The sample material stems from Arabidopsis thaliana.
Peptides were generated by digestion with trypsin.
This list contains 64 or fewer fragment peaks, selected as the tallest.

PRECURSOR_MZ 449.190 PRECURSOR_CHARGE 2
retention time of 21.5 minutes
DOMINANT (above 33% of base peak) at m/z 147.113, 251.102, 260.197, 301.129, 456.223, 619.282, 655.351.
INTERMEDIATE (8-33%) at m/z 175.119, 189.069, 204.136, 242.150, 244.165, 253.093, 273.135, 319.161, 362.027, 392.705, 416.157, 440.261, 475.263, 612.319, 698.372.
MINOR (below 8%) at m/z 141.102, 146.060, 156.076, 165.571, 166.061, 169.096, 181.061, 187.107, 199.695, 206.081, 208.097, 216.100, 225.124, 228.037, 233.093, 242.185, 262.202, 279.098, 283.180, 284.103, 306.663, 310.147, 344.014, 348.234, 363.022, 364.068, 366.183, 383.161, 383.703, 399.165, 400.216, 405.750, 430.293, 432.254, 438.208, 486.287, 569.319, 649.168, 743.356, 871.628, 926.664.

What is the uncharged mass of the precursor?
896.365 Da = 2 × (m/z − 1.00728).

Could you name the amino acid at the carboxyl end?
K = lysine.

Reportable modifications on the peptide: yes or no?
No reportable modification.

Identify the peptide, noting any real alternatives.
{"DYYHDGK": "95%"}

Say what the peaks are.
147.113 y1, 187.107 y2-NH3, 204.136 y2, 251.102 a2, 279.098 b2, 310.147 y5^2, 319.161 y3, 383.161 y6-NH3^2, 416.157 int. YHD, 438.208 y4-H2O, 456.223 y4, 619.282 y5

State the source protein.
LOW protein: zinc finger CCCH domain protein (MYN8.5, Q9LV05), residues 388 to 394; it is shared, with other genes numbering 4.

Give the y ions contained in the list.
y1, y2, y3, y4 and y5.